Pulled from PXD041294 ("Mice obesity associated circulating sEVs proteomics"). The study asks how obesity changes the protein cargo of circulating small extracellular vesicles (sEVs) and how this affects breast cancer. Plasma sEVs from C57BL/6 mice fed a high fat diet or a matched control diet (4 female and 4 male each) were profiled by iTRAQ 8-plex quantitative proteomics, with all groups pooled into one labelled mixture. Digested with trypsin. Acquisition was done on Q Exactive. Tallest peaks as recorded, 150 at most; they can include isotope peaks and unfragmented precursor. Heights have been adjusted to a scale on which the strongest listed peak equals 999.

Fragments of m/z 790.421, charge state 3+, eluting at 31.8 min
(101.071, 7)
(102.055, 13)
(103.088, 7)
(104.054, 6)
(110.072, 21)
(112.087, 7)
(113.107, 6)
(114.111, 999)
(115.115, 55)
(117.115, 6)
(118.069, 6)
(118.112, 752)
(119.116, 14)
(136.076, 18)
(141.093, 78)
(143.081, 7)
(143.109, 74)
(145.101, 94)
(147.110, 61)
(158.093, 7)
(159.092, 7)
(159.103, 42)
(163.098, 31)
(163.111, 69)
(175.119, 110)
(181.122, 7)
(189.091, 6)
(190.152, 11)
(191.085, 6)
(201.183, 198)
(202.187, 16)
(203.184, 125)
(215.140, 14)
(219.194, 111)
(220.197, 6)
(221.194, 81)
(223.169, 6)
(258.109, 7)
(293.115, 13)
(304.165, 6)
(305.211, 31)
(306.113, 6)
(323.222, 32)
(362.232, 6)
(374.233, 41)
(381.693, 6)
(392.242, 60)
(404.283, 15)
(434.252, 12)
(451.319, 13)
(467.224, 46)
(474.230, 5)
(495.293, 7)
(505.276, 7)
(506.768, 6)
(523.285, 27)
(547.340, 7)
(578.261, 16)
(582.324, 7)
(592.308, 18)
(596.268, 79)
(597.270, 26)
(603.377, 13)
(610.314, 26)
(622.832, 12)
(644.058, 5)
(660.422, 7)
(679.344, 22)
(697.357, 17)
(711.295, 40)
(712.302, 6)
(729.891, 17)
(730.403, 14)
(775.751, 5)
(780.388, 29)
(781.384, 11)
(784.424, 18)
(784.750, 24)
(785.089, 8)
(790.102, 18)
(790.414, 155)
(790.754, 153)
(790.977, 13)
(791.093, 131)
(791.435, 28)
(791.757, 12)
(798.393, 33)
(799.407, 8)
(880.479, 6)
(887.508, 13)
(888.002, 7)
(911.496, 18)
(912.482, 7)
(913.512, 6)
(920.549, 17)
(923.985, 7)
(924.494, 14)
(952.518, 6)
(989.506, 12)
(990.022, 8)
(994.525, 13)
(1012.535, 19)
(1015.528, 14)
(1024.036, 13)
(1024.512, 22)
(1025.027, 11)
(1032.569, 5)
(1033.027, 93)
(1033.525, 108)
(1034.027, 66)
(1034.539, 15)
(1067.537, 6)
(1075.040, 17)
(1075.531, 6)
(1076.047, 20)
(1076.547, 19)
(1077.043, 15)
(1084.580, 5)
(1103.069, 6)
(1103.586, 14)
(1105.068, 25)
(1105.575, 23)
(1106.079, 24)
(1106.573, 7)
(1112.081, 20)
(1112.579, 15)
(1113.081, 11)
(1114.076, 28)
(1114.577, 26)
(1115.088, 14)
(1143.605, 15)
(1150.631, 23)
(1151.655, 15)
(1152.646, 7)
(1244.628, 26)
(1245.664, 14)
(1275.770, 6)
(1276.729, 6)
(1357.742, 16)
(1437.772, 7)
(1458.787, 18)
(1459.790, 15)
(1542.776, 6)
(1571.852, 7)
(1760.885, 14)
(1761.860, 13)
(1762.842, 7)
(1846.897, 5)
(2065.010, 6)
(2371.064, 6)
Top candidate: [+304.2054]-SMSSTLTLTK[+304.2054]DEYER, near certain, 99%
Explained intensity: 51% | Cleavages seen: 14 of 14 | Precursor neutral mass: 2368.241 Da | Termini: one end was not made by the enzyme
Marked peaks:
114.11: reporter
118.11: reporter
175.12: y1
596.27: y4
392.24: b1
115.12: reporter
467.22: y3
711.30: y5
798.39: b5
305.21: tag ion
780.39: b5-H2O
523.29: b2
610.31: b3
1244.63: y7
597.27: y4 13C
679.34: b4-H2O
1012.54: b7
136.08: imm(Y)
784.42: p-H2O+++
592.31: b3-H2O
911.50: b6
1458.79: y9
729.89: y9++
697.36: b4
1357.74: y8
578.26: y4-H2O
1143.61: y6
1459.79: y9 13C
119.12: reporter
924.49: y13++ 13C
102.06: imm(E)
887.51: b11++
994.53: b7-H2O
989.51: y14++
622.83: y7++
781.38: b5-H2O 13C
112.09: imm(R-NH3)
158.09: y1-NH3
888.00: b11++ 13C
505.28: b2-H2O
582.32: a3
495.29: a2
1571.85: y10
923.99: y13++
117.12: reporter
113.11: reporter
104.05: imm(M)
712.30: y5 13C
306.11: MSS internal
880.48: y12++
304.17: y2